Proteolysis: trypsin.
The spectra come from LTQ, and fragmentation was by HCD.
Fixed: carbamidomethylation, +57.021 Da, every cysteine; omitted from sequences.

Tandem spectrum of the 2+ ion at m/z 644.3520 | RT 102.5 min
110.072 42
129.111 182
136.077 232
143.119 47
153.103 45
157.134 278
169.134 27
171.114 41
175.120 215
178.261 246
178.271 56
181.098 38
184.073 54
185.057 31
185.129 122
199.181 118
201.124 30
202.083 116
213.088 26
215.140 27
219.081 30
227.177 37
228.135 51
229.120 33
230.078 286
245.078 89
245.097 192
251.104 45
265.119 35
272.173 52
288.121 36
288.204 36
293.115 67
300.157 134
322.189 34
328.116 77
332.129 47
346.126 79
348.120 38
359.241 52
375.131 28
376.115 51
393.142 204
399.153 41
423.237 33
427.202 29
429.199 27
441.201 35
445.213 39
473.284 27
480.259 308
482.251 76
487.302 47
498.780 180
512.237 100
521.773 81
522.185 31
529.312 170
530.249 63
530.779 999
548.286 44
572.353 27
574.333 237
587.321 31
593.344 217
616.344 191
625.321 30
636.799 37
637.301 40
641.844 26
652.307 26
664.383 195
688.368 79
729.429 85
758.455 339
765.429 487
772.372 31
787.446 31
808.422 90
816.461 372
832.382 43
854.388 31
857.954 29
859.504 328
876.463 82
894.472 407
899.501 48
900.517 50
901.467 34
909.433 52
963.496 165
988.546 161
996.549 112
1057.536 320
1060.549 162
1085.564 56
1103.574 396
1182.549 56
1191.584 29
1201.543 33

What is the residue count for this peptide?
It contains 12 residues.

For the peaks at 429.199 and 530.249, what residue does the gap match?
Subtraction gives 101.050, which matches the residue mass of threonine (T) (101.048).

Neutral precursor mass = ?
By the relation M = (m/z − 1.00728) × 2, M is 1286.689 Da.

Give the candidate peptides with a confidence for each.
#1 ALDETIASQALR | 0.99

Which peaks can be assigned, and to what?
175.12 (y1); 288.20 (y2); 359.24 (y3); 487.30 (y4); 574.33 (y5); 758.46 (y7); 859.50 (y8); 988.55 (y9); 1103.57 (y10); 185.13 (b2); 300.16 (b3); 429.20 (b4); 530.25 (b5); 1085.56 (y10-H2O); 512.24 (b5-H2O); 625.32 (b6-H2O); 157.13 (a2); 328.12 (int DET-H2O); 346.13 (int DET)
Further peaks fit a co-eluting peptide: NDYETAIGTFR [z=2] - 230.08 (b2); 322.19 (y2); 393.14 (b3); 423.24 (y3); 480.26 (y4); 522.19 (b4); 593.34 (y5); 664.38 (y6); 765.43 (y7); 894.47 (y8); 1057.54 (y9)